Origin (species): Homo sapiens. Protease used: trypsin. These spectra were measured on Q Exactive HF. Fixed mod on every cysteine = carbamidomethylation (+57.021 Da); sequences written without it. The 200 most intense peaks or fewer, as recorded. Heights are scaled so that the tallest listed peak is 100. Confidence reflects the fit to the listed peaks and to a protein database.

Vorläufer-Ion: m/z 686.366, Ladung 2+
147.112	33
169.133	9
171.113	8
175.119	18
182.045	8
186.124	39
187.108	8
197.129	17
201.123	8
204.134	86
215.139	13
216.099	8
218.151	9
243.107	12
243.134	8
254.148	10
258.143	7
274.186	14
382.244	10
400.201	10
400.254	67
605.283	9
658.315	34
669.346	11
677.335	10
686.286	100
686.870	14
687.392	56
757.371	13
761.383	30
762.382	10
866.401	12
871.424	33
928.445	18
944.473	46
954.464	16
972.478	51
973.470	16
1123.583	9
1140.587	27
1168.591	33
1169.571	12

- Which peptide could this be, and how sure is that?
  RSPTESVNTPVGK
Confidence: high
Other candidates: none found

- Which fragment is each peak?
  147.112 y1 | 204.134 y2 | 400.254 y4 | 658.315 b6 | 871.424 b8 | 972.478 b9 | 1168.591 b11 | 186.124 y2-H2O | 187.108 y2-NH3 | 382.244 y4-H2O | 954.464 b9-H2O | 944.473 a9 | 169.133 int. PV-CO | 197.129 int. PV | 216.099 int. NT | 254.148 int. PVG

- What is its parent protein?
  MAP kinase-activating death domain protein (MADD, Q8WXG6), residues 1058 to 1070.

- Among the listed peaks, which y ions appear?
  y1, y2 and y4.

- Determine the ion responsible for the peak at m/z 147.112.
  The peak at m/z 147.112 is the ion y1, which here means the last residue (K), charge 1+.

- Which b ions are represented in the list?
  b6, b8, b9 and b11.